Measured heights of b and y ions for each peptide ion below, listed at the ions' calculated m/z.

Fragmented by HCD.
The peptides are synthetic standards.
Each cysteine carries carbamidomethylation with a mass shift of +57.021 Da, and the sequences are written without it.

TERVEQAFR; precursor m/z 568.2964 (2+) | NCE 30
ion at 175.1190, 86 y1
ion at 231.0975, 25 b2
ion at 322.1874, 9 y2
ion at 372.1878, 9 b6(2+)
ion at 387.1987, 23 b3
ion at 393.2245, 16 y3
ion at 407.7063, 8 b7(2+)
ion at 453.2512, 100 y7(2+)
ion at 481.2405, 2 b8(2+)
ion at 486.2671, 3 b4
ion at 517.7725, 10 y8(2+)
ion at 521.2831, 42 y4
ion at 615.3097, 31 b5
ion at 650.3256, 39 y5
ion at 743.3682, 21 b6
ion at 749.3940, 55 y6
ion at 814.4053, 55 b7
ion at 961.4738, 47 b8

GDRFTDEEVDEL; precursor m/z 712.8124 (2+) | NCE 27
ion at 132.1019, 21 y1
ion at 261.1445, 19 y2
ion at 329.1568, 7 b3
ion at 376.1714, 24 y3
ion at 411.1748, 4 b7(2+)
ion at 475.2399, 5 y4
ion at 475.6961, 30 b8(2+)
ion at 525.2303, 16 b9(2+)
ion at 577.2729, 13 b5
ion at 582.7438, 38 b10(2+)
ion at 604.2825, 2 y5
ion at 647.2651, 9 b11(2+)
ion at 692.2998, 27 b6
ion at 733.3250, 1 y6
ion at 821.3424, 32 b7
ion at 950.3850, 100 b8
ion at 1049.4534, 86 b9
ion at 1164.4803, 81 b10
ion at 1293.5229, 28 b11

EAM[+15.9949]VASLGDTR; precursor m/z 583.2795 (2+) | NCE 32
ion at 175.1190, 5 y1
ion at 201.0870, 5 b2
ion at 276.1666, 71 y2
ion at 348.1224, 25 b3
ion at 391.1936, 3 y3
ion at 447.1908, 4 b4
ion at 448.2150, 24 y4
ion at 483.2397, 3 y9(2+)
ion at 518.2279, 2 b5
ion at 561.2991, 18 y5
ion at 605.2599, 1 b6
ion at 648.3311, 74 y6
ion at 719.3682, 100 y7
ion at 818.4366, 42 y8
ion at 965.4720, 4 y9

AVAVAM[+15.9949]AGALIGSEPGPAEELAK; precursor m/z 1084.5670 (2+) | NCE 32
ion at 147.1128, 3 y1
ion at 171.1128, 13 b2
ion at 218.1499, 5 y2
ion at 242.1499, 38 b3
ion at 331.2340, 5 y3
ion at 341.2183, 12 b4
ion at 412.2554, 11 b5
ion at 460.2766, 8 y4
ion at 559.2908, 12 b6
ion at 589.3192, 8 y5
ion at 630.3279, 15 b7
ion at 687.3494, 12 b8
ion at 757.4091, 13 y7
ion at 758.3865, 25 b9
ion at 814.4305, 10 y8
ion at 871.4706, 13 b10
ion at 911.4833, 100 y9
ion at 984.5547, 4 b11
ion at 1040.5259, 7 y10
ion at 1127.5579, 10 y11
ion at 1184.5793, 56 y12
ion at 1257.6508, 1 b14
ion at 1297.6635, 25 y13
ion at 1410.7474, 13 y14
ion at 1411.7250, 9 b16
ion at 1481.7845, 5 y15
ion at 1538.8060, 12 y16
ion at 1609.8431, 7 y17
ion at 1756.8785, 2 y18
ion at 1827.9156, 2 y19

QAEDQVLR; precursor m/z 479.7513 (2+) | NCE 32
ion at 175.1190, 78 y1
ion at 200.1030, 12 b2
ion at 258.1686, 1 y4(2+)
ion at 288.2030, 84 y2
ion at 315.6821, 1 y5(2+)
ion at 329.1456, 5 b3
ion at 387.2714, 63 y3
ion at 444.1725, 11 b4
ion at 515.3300, 84 y4
ion at 630.3569, 91 y5
ion at 671.2995, 1 b6
ion at 759.3995, 100 y6
ion at 784.3835, 2 b7
ion at 830.4366, 34 y7

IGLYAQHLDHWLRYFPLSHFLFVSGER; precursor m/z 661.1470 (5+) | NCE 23
ion at 171.1128, 100 b2
ion at 175.1190, 15 y1
ion at 274.1454, 3 y5(2+)
ion at 284.1969, 47 b3
ion at 347.6796, 3 y6(2+)
ion at 361.1830, 20 y3
ion at 392.2110, 3 b7(2+)
ion at 404.2216, 5 y7(2+)
ion at 447.2602, 6 b4
ion at 448.2150, 47 y4
ion at 477.7558, 7 y8(2+)
ion at 506.2665, 10 b9(2+)
ion at 518.2973, 5 b5
ion at 546.2853, 9 y9(2+)
ion at 547.2834, 51 y5
ion at 574.7960, 5 b10(2+)
ion at 646.3433, 26 y11(2+)
ion at 646.3559, 26 b6
ion at 694.3519, 96 y6
ion at 694.8697, 5 y12(2+)
ion at 737.7214, 5 b18(3+)
ion at 764.4006, 23 y18(3+)
ion at 783.4078, 23 b19(3+)
ion at 783.4148, 23 b7
ion at 802.7429, 11 y19(3+)
ion at 807.4359, 55 y7
ion at 832.4305, 21 b20(3+)
ion at 840.4376, 8 y20(3+)
ion at 870.1252, 6 b21(3+)
ion at 919.1481, 6 b22(3+)
ion at 952.4891, 9 y23(3+)
ion at 954.5043, 11 y8

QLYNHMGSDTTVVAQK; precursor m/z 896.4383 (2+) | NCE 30
ion at 147.1128, 86 y1
ion at 275.1714, 22 y2
ion at 346.2085, 100 y3
ion at 445.2769, 66 y4
ion at 775.8670, 29 y14(2+)
ion at 832.4091, 92 y15(2+)
ion at 1005.5211, 92 y10
ion at 1136.5616, 34 y11
ion at 1273.6205, 26 y12
ion at 1347.5997, 24 b12
ion at 1387.6635, 20 y13